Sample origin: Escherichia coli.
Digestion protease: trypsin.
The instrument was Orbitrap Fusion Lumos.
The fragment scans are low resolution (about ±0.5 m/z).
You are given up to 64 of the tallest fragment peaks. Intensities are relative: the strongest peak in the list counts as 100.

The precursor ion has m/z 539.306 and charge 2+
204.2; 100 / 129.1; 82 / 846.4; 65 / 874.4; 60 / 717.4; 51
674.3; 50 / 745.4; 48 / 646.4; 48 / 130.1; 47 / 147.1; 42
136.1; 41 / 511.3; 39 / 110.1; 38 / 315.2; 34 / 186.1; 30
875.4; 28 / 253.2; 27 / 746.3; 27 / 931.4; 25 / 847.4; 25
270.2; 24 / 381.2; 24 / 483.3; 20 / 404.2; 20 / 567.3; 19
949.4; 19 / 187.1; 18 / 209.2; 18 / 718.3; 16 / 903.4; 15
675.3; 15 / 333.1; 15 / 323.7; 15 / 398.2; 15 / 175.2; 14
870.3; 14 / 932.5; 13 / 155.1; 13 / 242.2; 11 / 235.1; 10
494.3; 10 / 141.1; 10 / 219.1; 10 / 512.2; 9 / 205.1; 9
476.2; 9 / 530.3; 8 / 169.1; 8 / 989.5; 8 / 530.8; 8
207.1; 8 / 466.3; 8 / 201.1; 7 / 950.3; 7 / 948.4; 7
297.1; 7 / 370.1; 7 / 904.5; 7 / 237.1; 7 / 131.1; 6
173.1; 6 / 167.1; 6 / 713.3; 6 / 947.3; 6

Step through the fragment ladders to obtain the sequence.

The neutral mass calculated from the precursor m/z 539.306 and charge 2+ is 1076.597 Da.

For the y series, read from the C-terminus and start from water plus a proton (19.018):
y1 147.1: +128.1 = K/Q
y2 204.2: +57.1 = G
y3 333.1: +128.9 = E
y4 404.2: +71.1 = A
y5 567.3: +163.1 = Y
Gap between the last y ion and the whole peptide (MH+): 510.3 = a stretch of undetermined residues

b series, read from the N-terminus, beginning at a proton (1.007):
b2 270.2: +269.2 = a gap that fits L/I + R (order open)
b3 398.2: +128.0 = K/Q
b4 511.3: +113.1 = L/I
b5 674.3: +163.0 = Y
b6 745.4: +71.1 = A
b7 874.4: +129.0 = E
b8 931.4: +57.0 = G
Last b ion to MH+ minus water: 128.2 = K/Q

That gives (269.2 Da)(K/Q)LYAEG(K/Q); these steps do not settle the rest. L is written for L/I.

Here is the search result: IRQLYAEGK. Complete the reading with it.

IR weighs 269.185, for the gap of 269.2.
The peptide's calculated mass is 1076.598 Da.

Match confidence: 99%
Matched peaks: y1 = 147.1, y2 = 204.2, y3 = 333.1, y4 = 404.2, y5 = 567.3, b2 = 270.2, b3 = 398.2, b4 = 511.3, b5 = 674.3, b6 = 745.4, b7 = 874.4, b8 = 931.4, b8^2 = 466.3, y1-H2O = 129.1, y2-H2O = 186.1, b2-NH3 = 253.2, b3-NH3 = 381.2, b4-NH3 = 494.3, a2 = 242.2, a3 = 370.1, a8 = 903.4, y8^2 or a4 = 483.3, parent-H2O^2 = 530.3, immonium Y = 136.1, b4 13C = 512.2, b5 13C = 675.3, b6 13C = 746.3, b7 13C = 875.4, b8 13C = 932.5